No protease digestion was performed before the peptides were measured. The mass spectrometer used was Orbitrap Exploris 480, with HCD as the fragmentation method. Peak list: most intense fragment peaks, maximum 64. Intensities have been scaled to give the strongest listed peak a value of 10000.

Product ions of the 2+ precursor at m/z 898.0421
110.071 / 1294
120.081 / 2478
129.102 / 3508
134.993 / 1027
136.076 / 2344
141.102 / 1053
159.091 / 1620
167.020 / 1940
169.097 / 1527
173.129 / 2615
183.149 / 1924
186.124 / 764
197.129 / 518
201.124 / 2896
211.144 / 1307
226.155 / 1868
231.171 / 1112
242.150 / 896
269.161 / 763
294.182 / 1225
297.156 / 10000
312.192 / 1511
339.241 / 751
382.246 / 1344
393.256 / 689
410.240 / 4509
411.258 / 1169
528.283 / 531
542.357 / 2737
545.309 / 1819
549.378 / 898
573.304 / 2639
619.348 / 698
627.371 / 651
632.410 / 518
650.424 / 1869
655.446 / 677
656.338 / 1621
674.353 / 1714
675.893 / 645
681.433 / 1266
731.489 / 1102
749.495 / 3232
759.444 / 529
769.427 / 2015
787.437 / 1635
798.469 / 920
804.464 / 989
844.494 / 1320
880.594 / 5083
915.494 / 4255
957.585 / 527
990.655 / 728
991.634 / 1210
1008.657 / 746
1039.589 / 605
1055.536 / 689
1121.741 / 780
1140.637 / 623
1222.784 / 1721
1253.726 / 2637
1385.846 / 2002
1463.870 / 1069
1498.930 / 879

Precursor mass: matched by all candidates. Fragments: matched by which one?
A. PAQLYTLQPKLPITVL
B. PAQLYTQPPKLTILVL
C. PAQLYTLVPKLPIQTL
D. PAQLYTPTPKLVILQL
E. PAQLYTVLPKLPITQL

A, namely PAQLYTLQPKLPITVL. Matched b and y ions stand at 21 for A, 11 for B, 11 for C, 9 for D and 9 for E.

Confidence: 99%
Fragment matches: 136.08 (Y immonium), 141.10 (a2+), 169.10 (b2+), 173.13 (internal TV-CO), 183.15 (internal LP-CO), 201.12 (internal TV), 211.14 (internal LP), 226.16 (internal PK), 231.17 (y2+), 242.15 (internal QL), 269.16 (a3+), 294.18 (internal PIT-H2O), 297.16 (b3+), 312.19 (internal PIT), 339.24 (internal PKL), 382.25 (a4+), 410.24 (b4+), 542.36 (y5+), 545.31 (a5+), 549.38 (internal PKLPI), 573.30 (b5+), 627.37 (b11++), 650.42 (internal PKLPIT), 655.45 (y6+), 656.34 (b6-H2O+), 674.35 (b6+), 675.89 (b12++), 759.44 (a7+), 769.43 (b7-H2O+), 787.44 (b7+), 880.59 (y8+), 915.49 (b8+), 991.63 (y9-NH3+), 1008.66 (y9+), 1121.74 (y10+), 1140.64 (b10+), 1222.78 (y11+), 1253.73 (b11+), 1385.85 (y12+), 1463.87 (b13+), 1498.93 (y13+)